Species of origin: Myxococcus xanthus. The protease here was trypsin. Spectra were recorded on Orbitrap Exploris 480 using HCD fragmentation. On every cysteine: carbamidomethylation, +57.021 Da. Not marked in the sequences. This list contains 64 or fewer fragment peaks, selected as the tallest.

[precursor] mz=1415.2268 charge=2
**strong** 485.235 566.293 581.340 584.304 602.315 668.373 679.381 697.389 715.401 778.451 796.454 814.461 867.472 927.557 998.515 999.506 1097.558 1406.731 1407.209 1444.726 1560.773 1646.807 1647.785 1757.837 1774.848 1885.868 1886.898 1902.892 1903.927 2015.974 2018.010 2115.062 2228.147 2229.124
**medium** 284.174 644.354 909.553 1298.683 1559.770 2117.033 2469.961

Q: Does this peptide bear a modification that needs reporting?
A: No modifications to list.

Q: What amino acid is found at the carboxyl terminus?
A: K, that is, lysine.

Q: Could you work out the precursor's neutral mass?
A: 2828.439 Da = 2 × (m/z − 1.00728).

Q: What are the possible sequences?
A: AATASTVLVLQQSDFEAVMAQSPSLHK (prob. 99%)

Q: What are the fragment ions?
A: 284.17 (y2) | 581.34 (y5) | 668.37 (y6) | 867.47 (y8) | 998.52 (y9) | 1097.56 (y10) | 1444.73 (y13) | 1559.77 (y14) | 1646.81 (y15) | 1774.85 (y16) | 1902.89 (y17) | 2015.97 (y18) | 2115.06 (y19) | 2228.15 (y20) | 602.32 (b7) | 715.40 (b8) | 814.46 (b9) | 927.56 (b10) | 1757.84 (y16-NH3) | 1885.87 (y17-NH3) | 999.51 (y18-H2O 2+) | 485.24 (b6-H2O) | 584.30 (b7-H2O) | 697.39 (b8-H2O) | 796.45 (b9-H2O) | 909.55 (b10-H2O) | 1406.73 (parent-NH3 2+) | 1560.77 (y14 13C)

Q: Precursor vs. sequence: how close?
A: The error is +0.4 ppm relative to the theoretical m/z of 1415.2262.

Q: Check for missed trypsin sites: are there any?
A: No, none.

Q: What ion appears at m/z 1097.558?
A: m/z 1097.558: y10, the last 10 residues (VMAQSPSLHK), charge 1+.

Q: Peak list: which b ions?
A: b7, b8, b9 and b10.